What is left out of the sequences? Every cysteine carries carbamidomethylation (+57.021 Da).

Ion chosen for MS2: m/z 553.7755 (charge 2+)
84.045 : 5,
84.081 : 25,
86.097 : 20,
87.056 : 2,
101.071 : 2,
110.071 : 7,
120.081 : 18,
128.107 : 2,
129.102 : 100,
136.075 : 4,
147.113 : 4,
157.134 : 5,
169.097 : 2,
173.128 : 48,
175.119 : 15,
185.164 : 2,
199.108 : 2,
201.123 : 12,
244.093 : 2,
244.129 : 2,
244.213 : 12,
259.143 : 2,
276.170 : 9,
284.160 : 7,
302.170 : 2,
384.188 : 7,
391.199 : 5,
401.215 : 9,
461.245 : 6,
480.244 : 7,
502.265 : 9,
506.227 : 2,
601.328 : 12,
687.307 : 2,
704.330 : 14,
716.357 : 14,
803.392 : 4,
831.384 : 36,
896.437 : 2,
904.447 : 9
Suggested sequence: FKDDVTPER
Match confidence: firm
Modifications: none
Chemical formula: C48H75N13O17
Monoisotopic mass: 1105.5404 Da
Error: -3.6 ppm
Explained intensity: 40%
Bond coverage: 8 of 8
Marked peaks: 831.384 [y7+], 84.081 [K-NH3 immonium], 120.081 [F immonium], 175.119 [y1+], 716.357 [y6+], 601.328 [y5+], 276.170 [b2+], 401.215 [y3+], 502.265 [y4+], 480.244 [y8++], 384.188 [y3-NH3+], 84.045 [E-H2O immonium], 391.199 [b3+], 803.392 [b7+], 259.143 [b2-NH3+], 506.227 [b4+]
Looks chimeric with: SITVNEAQSR, 2+, precursor 552.78. Ions: 201.123 [b2+], 302.170 [b3+], 461.245 [y4+], 704.330 [y6+], 904.447 [y8+]

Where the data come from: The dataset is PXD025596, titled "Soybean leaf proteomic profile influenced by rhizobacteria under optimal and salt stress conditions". Taxonomy: Glycine max. Sample details: material: leaf; setting: growth chamber, vermiculite; time: 28 days after planting. Proteins were digested with trypsin. Acquisition instrument: Q Exactive HF.